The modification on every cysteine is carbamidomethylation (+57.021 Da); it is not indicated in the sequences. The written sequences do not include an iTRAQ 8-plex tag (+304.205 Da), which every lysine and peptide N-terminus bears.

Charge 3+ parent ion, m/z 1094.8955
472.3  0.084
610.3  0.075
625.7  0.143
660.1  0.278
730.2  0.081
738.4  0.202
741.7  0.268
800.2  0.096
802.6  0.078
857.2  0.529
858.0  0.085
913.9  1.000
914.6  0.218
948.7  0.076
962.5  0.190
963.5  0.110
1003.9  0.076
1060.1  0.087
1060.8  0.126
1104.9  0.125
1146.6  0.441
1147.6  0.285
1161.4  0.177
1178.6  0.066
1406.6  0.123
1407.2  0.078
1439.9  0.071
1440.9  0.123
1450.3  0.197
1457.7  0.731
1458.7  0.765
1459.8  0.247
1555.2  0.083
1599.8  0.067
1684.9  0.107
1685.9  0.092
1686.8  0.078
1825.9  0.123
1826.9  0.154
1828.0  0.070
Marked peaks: 472.3: y4, 962.5: y8, 1146.6: y10 +AL, 1457.7: y13 +PTI, 1684.9: y15 +NL, 610.3: b3 +AD[Dehydrated]H, 738.4: b4 +Q, 948.7: b6 +PL, 1178.6: b8 +TE, 625.7: b9^2+ +A, 800.2: b12^2+ +SYV, 857.2: b13^2+ +N, 1825.9: b14 +L, 913.9: b14^2+, 1104.9: b18^2+, 1161.4: b19^2+ +L, 1406.6: b23^2+, 1555.2: b26^2+ +SPL, 1439.9: y13-18, 1060.1: b17-18^2+, 1440.9: b24-18^2+, 963.5: y8 13C, 1147.6: y10 13C, 1458.7: y13 13C, 1685.9: y15 13C, 1826.9: b14 13C
Candidate sequences:
#1 AD[Dehydrated]HQPLTEASYVNLPTIALCNTDSPLR (fairly confident)
Modified residues: dehydration on D2; Elemental formula: C136[13C]7H228N39[15N]O46S; Precursor mass error: -0.3 ppm; Neutral mass: 3281.665 Da; Order not fixed by the main ion series: A1-H3, P5-L6, T7-E8, S10-V12, P15-I17, C20-D23, S24-L26

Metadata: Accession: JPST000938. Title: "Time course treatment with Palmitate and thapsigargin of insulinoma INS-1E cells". Biological source: Rattus rattus. Protein digestion was performed with trypsin. Spectra were recorded on LTQ Orbitrap Velos using CID fragmentation. Fragment tolerance: 0.5 m/z.